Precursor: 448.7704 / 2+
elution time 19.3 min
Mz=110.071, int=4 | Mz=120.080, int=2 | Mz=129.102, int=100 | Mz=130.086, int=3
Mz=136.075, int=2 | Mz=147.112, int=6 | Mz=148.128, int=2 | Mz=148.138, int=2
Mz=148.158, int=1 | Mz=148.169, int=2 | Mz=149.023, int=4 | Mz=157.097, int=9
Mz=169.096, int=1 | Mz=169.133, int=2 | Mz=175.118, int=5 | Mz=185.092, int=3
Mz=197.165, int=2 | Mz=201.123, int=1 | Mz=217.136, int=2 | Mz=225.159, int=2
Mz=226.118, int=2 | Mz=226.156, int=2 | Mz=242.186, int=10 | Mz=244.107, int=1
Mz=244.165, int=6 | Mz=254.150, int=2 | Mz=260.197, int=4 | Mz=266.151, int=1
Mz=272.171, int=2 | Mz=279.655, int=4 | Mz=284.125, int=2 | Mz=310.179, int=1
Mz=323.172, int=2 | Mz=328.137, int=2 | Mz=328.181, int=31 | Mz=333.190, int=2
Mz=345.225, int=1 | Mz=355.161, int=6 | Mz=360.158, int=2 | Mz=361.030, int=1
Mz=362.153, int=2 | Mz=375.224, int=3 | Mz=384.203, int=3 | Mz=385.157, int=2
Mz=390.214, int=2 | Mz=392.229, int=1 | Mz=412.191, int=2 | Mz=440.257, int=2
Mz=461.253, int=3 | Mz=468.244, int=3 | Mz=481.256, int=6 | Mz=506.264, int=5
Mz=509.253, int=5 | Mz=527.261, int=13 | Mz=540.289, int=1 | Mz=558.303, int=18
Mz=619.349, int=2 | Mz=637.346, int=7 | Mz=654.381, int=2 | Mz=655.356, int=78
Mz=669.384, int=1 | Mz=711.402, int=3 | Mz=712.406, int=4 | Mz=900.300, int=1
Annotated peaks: 147.112 is y(1) +K; 333.190 is y(2) +W; 390.214 is y(3) +G; 461.253 is y(4) +A; 558.303 is y(5) +P; 279.655 is y(5)++; 655.356 is y(6) +P; 328.181 is y(6)++; 392.229 is y(7)++ +K; 242.186 is b(2) +LK; 129.102 is y(1)-H2O; 130.086 is y(1)-NH3; 225.159 is b(2)-NH3; 440.257 is precursor-NH3++; 226.118 is int PAG; 266.151 is int PPA; 323.172 is int PPAG; 509.253 is int PPAGW
Candidate: LKPPAGWK [confident]
Molecular formula: C44H69N11O9
Theoretical neutral mass: 895.5280 Da
Matched intensity: 67%
Bond coverage: 7 of 7
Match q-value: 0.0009
Protein match: Periodic tryptophan protein 2 homolog (PWP2, Q15269)
Species: Homo sapiens
Stretches of unproven order: none

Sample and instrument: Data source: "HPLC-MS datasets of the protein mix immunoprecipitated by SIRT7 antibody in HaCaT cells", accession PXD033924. Origin (species): Homo sapiens. SIRT7 (or control IgG) co-immunoprecipitation with crosslinked protein A/G magnetic beads; SDS-PAGE, Coomassie staining, in-gel trypsin digestion, ZipTip C18 cleanup; Orbitrap Fusion LC-MS/MS, Proteome Discoverer search. Recorded for this sample: strain: HaCaT; material: keratinocyte cell lysate; medium: DMEM with 10% fetal bovine serum. Digestion enzyme: trypsin. Spectra were acquired by HCD fragmentation; the instrument was Orbitrap Fusion.